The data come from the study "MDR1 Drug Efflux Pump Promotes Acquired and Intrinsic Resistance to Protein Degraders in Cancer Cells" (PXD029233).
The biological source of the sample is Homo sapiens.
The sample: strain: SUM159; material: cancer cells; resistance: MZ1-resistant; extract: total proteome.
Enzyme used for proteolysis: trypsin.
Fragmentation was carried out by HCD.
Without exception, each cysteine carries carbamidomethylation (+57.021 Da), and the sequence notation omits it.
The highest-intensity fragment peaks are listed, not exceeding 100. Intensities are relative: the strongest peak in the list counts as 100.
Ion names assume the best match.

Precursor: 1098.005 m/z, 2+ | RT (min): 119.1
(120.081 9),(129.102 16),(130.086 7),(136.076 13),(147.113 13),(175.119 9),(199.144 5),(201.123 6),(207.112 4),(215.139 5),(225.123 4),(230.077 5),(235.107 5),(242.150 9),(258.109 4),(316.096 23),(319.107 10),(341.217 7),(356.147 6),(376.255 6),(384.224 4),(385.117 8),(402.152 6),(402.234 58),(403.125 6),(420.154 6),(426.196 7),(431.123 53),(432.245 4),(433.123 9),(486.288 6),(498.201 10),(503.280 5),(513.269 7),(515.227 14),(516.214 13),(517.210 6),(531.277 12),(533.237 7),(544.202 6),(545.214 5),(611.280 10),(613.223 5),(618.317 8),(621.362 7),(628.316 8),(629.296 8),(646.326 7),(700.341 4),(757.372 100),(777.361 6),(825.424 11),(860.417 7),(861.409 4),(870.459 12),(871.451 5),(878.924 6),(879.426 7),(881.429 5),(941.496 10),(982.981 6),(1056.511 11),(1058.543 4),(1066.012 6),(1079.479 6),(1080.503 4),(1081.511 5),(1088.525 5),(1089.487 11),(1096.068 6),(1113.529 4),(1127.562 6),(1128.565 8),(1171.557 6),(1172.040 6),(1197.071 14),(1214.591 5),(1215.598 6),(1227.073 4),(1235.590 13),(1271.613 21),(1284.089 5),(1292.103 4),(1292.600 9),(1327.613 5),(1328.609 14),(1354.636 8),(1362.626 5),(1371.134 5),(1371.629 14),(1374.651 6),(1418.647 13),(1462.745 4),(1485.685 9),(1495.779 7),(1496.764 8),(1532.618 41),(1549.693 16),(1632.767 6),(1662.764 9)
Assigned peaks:
757.372  y7
402.234  y4
1271.613  y13
1549.693  y15
129.102  y1-H2O
515.227  b5-H2O
147.113  y1
516.214  b5-NH3
1418.647  y14
531.277  y5
870.459  y8
1089.487  precursor-NH3++
1056.511  y10
941.496  y9
319.107  b3
1662.764  y16
1485.685  y15-CH4SO
629.296  b6-NH3
628.316  b6-H2O
1128.565  y11 isotope
513.269  y5-H2O
879.426  y17-H2O++
533.237  b5
130.086  y1-NH3
646.326  b6
777.361  b7
1066.012  precursor-CH4SO++
356.147  internal-PEE
420.154  b4
403.125  b4-NH3
1215.598  y12 isotope
1127.562  y11
201.123  y2-NH3
1214.591  y12
215.139  internal-TL
384.224  y4-H2O
258.109  internal-ADA
Peptide call: NGM(ox)TLLMM(ox)GSADALPEEPSAK
Confidence in the match: high
Share of listed intensity explained: 47%
Bonds covered: 15 of 20
Protein match: Ubiquitin carboxyl-terminal hydrolase 14 (USP14, P54578)
Location: 65-85
Organism: Homo sapiens
Measured neutral mass: 2193.995 Da
Residues whose order the peaks leave open: N1-M3, P15-E16, P18-A20